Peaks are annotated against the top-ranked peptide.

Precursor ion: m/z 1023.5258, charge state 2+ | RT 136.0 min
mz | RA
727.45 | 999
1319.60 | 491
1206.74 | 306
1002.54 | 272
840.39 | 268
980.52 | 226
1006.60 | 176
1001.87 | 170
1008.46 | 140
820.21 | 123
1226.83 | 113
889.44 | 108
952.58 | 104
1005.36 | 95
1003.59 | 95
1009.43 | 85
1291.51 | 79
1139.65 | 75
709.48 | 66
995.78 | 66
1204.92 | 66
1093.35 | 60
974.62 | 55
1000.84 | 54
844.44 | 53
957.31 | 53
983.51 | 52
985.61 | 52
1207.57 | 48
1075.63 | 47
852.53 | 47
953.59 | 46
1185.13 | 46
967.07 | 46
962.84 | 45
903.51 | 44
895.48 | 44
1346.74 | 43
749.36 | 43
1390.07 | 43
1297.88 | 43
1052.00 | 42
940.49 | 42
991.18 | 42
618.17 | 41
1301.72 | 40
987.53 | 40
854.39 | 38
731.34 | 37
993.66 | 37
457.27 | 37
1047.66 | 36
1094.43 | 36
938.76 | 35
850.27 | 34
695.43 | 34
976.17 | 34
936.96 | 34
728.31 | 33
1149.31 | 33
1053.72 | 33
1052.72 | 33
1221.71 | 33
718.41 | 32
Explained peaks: [(727.45, "y7"), (840.39, "y8"), (1139.65, "y10"), (1226.83, "y11"), (618.17, "b6"), (749.36, "b7"), (820.21, "b8"), (1206.74, "b11"), (1319.60, "b12"), (709.48, "y7-H2O"), (731.34, "b7-H2O"), (889.44, "b9-H2O"), (1002.54, "b10-H2O"), (1301.72, "b12-H2O"), (728.31, "y7 13C"), (1003.59, "b10-H2O 13C"), (1207.57, "b11 13C")]
Assignment: [Carbamidomethyl]-ISSADSMASLWIPQLGGQK (confidence 0.35)
Precursor neutral mass: 2045.037 Da

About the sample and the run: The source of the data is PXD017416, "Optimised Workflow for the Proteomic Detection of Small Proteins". Sampled organism(s): Bacillus subtilis subsp. subtilis str. 168. Cells sonicated; optional small-protein enrichment on 8.5 nm pore styrene-divinylbenzene resin; TCEP/iodoacetamide; digestion with trypsin, Lys-C or Arg-C (RapiGest in main experiment); C18 tips; nanoLC C18 20 cm; top20 CID on Orbitrap Elite or top10 HCD on Q Exactive. Sample conditions: strain: 168 trp+; material: cells; extract: Lys-C digest; method: LTQ Orbitrap Elite, CID. The digest was prepared with trypsin. How were the ions fragmented? By CID. MS2 resolution: low (0.5 m/z tolerance).